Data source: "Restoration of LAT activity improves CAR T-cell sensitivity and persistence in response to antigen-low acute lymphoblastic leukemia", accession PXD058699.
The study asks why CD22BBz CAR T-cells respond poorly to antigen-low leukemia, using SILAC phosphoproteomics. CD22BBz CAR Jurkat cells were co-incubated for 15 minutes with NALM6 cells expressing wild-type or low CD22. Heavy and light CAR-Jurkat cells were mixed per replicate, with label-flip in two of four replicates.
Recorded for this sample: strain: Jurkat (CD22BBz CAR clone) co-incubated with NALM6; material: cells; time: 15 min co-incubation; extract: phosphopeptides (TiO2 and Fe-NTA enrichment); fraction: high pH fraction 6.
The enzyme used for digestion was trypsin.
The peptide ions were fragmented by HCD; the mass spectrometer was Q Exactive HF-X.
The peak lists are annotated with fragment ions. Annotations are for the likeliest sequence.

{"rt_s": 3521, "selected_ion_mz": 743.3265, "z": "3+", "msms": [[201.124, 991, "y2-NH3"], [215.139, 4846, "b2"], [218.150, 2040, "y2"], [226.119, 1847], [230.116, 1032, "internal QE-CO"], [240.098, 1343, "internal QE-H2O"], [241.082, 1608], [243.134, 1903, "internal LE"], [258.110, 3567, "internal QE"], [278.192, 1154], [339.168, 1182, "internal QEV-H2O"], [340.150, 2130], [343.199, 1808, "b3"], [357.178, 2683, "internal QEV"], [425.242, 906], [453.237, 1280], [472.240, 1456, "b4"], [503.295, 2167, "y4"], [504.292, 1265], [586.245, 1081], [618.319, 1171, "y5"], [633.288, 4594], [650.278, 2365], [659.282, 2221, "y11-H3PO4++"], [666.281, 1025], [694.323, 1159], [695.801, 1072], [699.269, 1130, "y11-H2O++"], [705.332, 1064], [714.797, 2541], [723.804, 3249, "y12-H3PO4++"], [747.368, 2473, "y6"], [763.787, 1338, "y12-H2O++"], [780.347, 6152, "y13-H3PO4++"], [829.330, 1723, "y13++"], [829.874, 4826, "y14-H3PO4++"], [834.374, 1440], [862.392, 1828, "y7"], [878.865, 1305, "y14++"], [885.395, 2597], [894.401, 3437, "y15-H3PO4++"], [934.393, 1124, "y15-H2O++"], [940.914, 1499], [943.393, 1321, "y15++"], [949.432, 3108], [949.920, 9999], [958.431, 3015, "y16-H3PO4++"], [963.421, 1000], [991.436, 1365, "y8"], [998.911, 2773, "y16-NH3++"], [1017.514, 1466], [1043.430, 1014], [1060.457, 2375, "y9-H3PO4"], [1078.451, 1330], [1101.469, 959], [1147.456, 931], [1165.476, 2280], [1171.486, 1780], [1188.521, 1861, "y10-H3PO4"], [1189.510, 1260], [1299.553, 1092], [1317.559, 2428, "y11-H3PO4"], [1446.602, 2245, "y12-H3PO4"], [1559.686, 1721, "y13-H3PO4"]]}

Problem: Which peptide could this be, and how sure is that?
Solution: TIQEVLEEQS(+79.97)EDEDREAK
Confidence: 99%

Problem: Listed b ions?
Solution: b2, b3 and b4.

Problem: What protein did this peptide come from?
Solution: DNA ligase 1 (LIG1, P18858), residues 132 to 149.